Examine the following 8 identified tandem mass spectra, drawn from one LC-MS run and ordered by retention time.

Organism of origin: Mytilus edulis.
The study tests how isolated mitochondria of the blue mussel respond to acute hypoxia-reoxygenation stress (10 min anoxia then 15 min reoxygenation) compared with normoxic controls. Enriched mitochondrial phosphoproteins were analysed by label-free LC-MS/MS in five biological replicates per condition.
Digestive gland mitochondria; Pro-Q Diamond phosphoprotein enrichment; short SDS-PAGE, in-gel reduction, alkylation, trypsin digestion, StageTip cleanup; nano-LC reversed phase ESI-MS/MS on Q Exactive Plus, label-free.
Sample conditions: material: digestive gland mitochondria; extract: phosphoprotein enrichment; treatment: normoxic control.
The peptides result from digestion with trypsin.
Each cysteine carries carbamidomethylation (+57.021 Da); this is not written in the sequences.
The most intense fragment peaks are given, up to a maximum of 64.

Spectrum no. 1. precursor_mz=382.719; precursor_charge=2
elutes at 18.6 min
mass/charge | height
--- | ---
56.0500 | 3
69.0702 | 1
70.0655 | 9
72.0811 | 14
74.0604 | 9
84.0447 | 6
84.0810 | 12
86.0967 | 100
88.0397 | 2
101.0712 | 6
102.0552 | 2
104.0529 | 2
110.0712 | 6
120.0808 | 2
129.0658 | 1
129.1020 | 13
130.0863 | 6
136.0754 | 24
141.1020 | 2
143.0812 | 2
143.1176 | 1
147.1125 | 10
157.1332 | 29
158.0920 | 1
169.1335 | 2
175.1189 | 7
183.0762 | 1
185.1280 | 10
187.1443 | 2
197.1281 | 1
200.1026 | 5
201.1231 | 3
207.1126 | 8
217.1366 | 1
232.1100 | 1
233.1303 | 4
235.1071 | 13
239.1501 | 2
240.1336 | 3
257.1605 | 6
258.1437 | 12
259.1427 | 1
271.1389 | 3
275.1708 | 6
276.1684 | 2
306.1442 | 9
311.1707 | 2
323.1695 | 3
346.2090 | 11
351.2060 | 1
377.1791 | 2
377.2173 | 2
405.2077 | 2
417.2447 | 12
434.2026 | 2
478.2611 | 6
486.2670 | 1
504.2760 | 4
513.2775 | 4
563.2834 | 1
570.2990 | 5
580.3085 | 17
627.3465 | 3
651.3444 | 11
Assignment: LAYAAQK
Certainty: very strong
Modified residues: none; Chemical formula: C35H57N9O10; Theoretical neutral mass: 763.4228 Da; Matched intensity: 74%; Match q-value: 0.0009; Organism: Mytilus edulis
Explained peaks:
84.0447,imm(Q-NH3)
84.0810,imm(K-NH3)
86.0967,imm(L/I)
101.0712,imm(Q)
129.1020,y1-H2O
130.0863,y1-NH3
136.0754,imm(Y)
143.0812,int(AA)
147.1125,y1
157.1332,a2
185.1280,b2
200.1026,int(AQ)
207.1126,int(AY-CO)
235.1071,int(AY)
257.1605,y2-H2O
258.1437,y2-NH3
271.1389,int(AAQ)
275.1708,y2
306.1442,int(AYA)
346.2090,y3
377.1791,int(AYAA)
417.2447,y4
434.2026,int(YAAQ)
563.2834,y5-NH3
580.3085,y5
651.3444,y6

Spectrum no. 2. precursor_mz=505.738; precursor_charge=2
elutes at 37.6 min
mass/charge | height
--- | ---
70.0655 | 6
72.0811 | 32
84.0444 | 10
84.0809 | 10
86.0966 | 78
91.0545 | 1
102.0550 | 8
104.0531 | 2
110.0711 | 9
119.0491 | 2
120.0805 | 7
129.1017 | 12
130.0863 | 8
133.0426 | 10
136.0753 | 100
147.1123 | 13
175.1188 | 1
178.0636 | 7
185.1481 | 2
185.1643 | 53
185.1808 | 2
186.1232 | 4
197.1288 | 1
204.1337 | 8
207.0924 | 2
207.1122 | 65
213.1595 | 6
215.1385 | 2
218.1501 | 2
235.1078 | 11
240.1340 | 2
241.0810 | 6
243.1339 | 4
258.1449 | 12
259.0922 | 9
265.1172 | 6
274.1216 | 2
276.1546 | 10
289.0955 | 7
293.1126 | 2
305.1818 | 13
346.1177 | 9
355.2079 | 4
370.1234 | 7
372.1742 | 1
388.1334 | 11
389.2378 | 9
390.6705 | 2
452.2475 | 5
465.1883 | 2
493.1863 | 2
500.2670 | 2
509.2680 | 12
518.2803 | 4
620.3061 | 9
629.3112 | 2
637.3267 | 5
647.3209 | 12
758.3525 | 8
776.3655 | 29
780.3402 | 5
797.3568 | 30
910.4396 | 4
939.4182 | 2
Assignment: AYEEEIEK
Certainty: very strong
Modified residues: none; Chemical formula: C44H67N9O18; Theoretical neutral mass: 1009.4604 Da; Matched intensity: 63%; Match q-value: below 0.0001; Organism: Mytilus edulis
Explained peaks:
84.0444,imm(E-H2O)
84.0809,imm(K-NH3)
86.0966,imm(L/I)
102.0550,imm(E)
129.1017,y1-H2O
130.0863,y1-NH3
136.0753,imm(Y)
147.1123,y1
207.1122,a2
215.1385,int(EI-CO)
235.1078,b2
241.0810,int(EE-H2O)
243.1339,int(EI)
258.1449,y2-H2O
259.0922,int(EE)
265.1172,int(YE-CO)
276.1546,y2
293.1126,int(YE)
370.1234,int(EEE-H2O)
372.1742,int(EEI)
388.1334,int(EEE)
389.2378,y3
493.1863,b4
500.2670,y4-H2O
518.2803,y4
629.3112,y5-H2O
647.3209,y5
758.3525,y6-H2O
776.3655,y6
Probably mixed in: VICQGFTGK/2 at m/z 505.26, with y2 204.1337, b2 213.1595, y3 305.1818, y4 452.2475, y5 509.2680, y6 637.3267, y7 797.3568, y8 910.4396

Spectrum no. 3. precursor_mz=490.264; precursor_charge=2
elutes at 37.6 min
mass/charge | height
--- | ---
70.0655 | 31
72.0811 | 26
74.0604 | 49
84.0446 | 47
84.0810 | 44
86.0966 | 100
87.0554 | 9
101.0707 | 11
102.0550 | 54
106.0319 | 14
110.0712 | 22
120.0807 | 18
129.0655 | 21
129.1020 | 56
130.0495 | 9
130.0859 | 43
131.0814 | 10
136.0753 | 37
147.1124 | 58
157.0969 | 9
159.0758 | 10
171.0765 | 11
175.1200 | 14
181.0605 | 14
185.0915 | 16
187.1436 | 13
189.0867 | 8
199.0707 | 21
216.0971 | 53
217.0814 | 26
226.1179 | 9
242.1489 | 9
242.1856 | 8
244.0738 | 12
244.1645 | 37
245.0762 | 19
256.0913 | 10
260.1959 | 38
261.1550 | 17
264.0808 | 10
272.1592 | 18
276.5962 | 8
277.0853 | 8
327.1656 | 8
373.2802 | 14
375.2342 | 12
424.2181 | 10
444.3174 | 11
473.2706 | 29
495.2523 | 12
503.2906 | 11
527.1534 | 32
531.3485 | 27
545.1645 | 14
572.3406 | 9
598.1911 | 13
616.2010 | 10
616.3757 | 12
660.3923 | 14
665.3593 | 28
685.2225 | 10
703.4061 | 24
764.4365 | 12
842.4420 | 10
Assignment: TNVGLAYNK
Certainty: very strong
Modified residues: none; Chemical formula: C43H70N12O14; Theoretical neutral mass: 978.5134 Da; Matched intensity: 41%; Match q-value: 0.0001
Explained peaks:
72.0811,imm(V)
74.0604,a1
84.0810,imm(K-NH3)
86.0966,imm(L/I)
87.0554,imm(N)
129.1020,y1-H2O
130.0859,y1-NH3
136.0753,imm(Y)
147.1124,y1
199.0707,b2-NH3
216.0971,b2
242.1489,int(GLA)
261.1550,y2
424.2181,y3
495.2523,y4
665.3593,y6
Probably mixed in: M[Oxidation]ESLQSIR/2 at m/z 490.25, with y1 175.1200, b2 277.0853, y3 375.2342, y4 503.2906, y5 616.3757, y6 703.4061

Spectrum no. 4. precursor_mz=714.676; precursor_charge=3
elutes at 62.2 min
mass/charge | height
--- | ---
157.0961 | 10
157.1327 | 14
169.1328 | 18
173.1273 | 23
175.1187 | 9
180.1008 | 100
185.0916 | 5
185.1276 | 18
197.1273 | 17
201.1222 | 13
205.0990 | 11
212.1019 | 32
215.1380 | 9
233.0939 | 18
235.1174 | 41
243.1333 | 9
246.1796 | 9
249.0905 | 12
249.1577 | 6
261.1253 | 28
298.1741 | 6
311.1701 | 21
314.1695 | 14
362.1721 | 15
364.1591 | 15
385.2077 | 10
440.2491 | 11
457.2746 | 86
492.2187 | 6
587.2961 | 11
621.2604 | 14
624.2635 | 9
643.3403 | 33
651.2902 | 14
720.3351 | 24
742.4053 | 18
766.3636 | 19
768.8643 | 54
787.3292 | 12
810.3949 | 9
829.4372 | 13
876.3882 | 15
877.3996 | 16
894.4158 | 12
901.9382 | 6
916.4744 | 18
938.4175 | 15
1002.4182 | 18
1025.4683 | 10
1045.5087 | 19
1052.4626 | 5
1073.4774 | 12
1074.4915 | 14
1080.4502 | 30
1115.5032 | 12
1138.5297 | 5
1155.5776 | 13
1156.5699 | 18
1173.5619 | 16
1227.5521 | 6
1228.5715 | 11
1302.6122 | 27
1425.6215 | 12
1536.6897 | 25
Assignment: LM[Oxidation]TMIPHEQESSVGEPNVK
Certainty: very strong
Modified residues: oxidation on M2; Chemical formula: C90H148N24O32S2; Theoretical neutral mass: 2141.0133 Da; Matched intensity: 39%; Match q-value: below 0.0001; Organism: Mytilus edulis
Explained peaks:
197.1273,b2-CH4SO
246.1796,y2
261.1253,b2
298.1741,b3-CH4SO
311.1701,int(PNV)
362.1721,b3
364.1591,int(PHE)
440.2491,y4-NH3
457.2746,y4
492.2187,int(PHEQ)
621.2604,int(PHEQE)
643.3403,y6
720.3351,y13(2+)
742.4053,y7
768.8643,y14(2+)
829.4372,y8
916.4744,y9
1045.5087,y10
1173.5619,y11
1302.6122,y12

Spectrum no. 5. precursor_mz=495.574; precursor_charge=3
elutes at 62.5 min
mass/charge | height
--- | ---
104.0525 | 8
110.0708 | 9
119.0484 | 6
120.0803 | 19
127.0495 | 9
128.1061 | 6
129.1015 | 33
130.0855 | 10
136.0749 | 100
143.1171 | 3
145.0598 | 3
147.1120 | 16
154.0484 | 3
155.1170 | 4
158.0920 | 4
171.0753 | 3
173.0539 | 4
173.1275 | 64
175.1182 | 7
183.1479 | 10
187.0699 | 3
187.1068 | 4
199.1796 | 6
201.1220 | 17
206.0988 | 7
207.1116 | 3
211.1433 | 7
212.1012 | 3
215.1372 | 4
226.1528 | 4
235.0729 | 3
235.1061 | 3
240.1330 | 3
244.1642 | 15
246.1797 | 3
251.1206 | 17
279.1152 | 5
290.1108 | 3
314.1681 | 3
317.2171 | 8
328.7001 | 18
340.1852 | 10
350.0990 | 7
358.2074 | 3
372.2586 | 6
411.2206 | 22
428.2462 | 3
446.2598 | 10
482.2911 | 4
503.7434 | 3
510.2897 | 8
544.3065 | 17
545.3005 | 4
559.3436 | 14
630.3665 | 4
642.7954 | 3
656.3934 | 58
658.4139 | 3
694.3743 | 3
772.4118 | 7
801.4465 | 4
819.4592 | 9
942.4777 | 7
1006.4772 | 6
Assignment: TVMFSM[Oxidation]DLGDKPK
Certainty: very strong
Modified residues: oxidation on M6; Chemical formula: C64H105N15O21S2; Theoretical neutral mass: 1483.7051 Da; Matched intensity: 36%; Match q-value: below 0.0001; Organism: Mytilus edulis
Explained peaks:
104.0525,imm(M)
120.0803,imm(F)
129.1015,y1-H2O
130.0855,y1-NH3
147.1120,y1
173.1275,a2
201.1220,b2
226.1528,y2-H2O
244.1642,y2
350.0990,int(SM[Oxidation]D)
372.2586,y3
503.7434,y9(2+)
544.3065,y5
642.7954,y11(2+)
772.4118,y7
942.4777,y9-CH4SO
1006.4772,y9

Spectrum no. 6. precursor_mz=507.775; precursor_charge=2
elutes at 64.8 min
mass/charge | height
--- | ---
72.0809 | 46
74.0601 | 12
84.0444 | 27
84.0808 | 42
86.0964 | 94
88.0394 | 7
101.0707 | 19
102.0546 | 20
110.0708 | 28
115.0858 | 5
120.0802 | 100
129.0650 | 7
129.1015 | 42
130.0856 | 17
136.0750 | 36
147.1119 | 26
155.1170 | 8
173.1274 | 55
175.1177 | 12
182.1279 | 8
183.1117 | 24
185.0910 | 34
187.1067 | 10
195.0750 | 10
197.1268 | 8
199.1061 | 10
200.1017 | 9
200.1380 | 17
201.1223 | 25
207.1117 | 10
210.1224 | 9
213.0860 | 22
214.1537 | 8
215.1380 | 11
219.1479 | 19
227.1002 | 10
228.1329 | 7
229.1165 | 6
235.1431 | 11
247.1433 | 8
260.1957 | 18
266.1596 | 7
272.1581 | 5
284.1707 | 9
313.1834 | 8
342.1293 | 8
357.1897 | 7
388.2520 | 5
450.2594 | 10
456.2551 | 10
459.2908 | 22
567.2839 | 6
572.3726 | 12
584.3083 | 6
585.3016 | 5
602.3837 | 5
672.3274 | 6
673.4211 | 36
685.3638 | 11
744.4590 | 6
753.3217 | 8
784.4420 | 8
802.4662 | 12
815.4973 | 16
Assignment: DPETLAQLK
Certainty: very strong
Modified residues: none; Chemical formula: C44H75N11O16; Theoretical neutral mass: 1013.5393 Da; Matched intensity: 45%; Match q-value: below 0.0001; Organism: Mytilus edulis
Explained peaks:
74.0601,imm(T)
84.0444,imm(E-H2O)
84.0808,imm(K-NH3)
86.0964,imm(L/I)
88.0394,a1
101.0707,imm(Q)
102.0546,imm(E)
129.1015,y1-H2O
130.0856,y1-NH3
147.1119,y1
185.0910,a2
195.0750,b2-H2O
213.0860,b2
260.1957,y2
313.1834,int(LAQ)
342.1293,b3
388.2520,y3
450.2594,y8(2+)
459.2908,y4
572.3726,y5
673.4211,y6
802.4662,y7
Probably mixed in: SIAAATAALVK/2 at m/z 508.31, with b2 201.1223, b3 272.1581, y6 602.3837, y8 744.4590, y9 815.4973

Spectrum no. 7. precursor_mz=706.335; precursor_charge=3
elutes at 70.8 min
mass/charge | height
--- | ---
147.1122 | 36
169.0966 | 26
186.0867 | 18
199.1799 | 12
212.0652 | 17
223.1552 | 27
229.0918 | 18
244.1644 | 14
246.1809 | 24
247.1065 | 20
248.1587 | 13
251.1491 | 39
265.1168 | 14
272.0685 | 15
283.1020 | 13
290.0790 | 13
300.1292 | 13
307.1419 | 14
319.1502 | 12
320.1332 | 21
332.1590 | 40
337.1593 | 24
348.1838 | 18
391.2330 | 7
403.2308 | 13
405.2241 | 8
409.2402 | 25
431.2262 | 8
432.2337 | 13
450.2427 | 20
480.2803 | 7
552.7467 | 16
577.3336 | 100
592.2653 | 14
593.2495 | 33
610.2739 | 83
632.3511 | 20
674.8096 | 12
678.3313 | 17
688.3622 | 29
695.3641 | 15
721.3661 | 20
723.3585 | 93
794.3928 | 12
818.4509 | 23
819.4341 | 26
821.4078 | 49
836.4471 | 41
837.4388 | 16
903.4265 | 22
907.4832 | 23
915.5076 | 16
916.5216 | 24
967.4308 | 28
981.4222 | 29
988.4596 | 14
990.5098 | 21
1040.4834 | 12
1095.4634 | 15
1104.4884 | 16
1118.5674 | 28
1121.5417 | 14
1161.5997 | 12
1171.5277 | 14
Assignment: ANNNELIIMHGGLTM[Oxidation]ANCK
Certainty: strong
Modified residues: oxidation on M15; Chemical formula: C86H145N27O29S3; Theoretical neutral mass: 2115.9864 Da; Matched intensity: 16%; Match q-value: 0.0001; Organism: Mytilus edulis
Explained peaks:
147.1122,y1
186.0867,b2
283.1020,b3-NH3
300.1292,b3
307.1419,y2
320.1332,y5(2+)
552.7467,y10(2+)
674.8096,y12(2+)
903.4265,y9-CH4SO
967.4308,y9
1040.4834,y10-CH4SO
1104.4884,y10
1171.5277,y11-CH4SO
Probably mixed in: QAHLCILANNCDEPAYVK/3 at m/z 706.00, with y2 246.1809, b3 337.1593, y3 409.2402, b4 450.2427, y4 480.2803, y5 577.3336, b5 610.2739, b6 723.3585, b7 836.4471, b8 907.4832

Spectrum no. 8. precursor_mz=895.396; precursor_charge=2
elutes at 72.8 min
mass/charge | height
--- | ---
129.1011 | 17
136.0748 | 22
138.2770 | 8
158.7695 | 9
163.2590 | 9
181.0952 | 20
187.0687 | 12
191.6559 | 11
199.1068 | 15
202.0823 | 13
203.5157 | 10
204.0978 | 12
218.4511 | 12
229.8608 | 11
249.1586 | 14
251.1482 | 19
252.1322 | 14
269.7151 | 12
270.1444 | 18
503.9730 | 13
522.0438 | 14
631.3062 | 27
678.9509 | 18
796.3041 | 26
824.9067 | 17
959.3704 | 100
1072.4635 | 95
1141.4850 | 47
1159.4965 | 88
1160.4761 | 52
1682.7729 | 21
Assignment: LHADDDEYLSPTAASNA
Certainty: strong
Modified residues: none; Chemical formula: C75H112N20O31; Theoretical neutral mass: 1788.7802 Da; Matched intensity: 68%; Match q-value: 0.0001; Organism: Mytilus edulis
Explained peaks:
136.0748,imm(Y)
181.0952,int(PT-H2O)
187.0687,y2-NH3
199.1068,int(PT)
202.0823,int(SN)
204.0978,y2
251.1482,b2
252.1322,int(PTA-H2O)
270.1444,int(PTA)
631.3062,y7
796.3041,b7
959.3704,b8
1072.4635,b9
1141.4850,b10-H2O
1159.4965,b10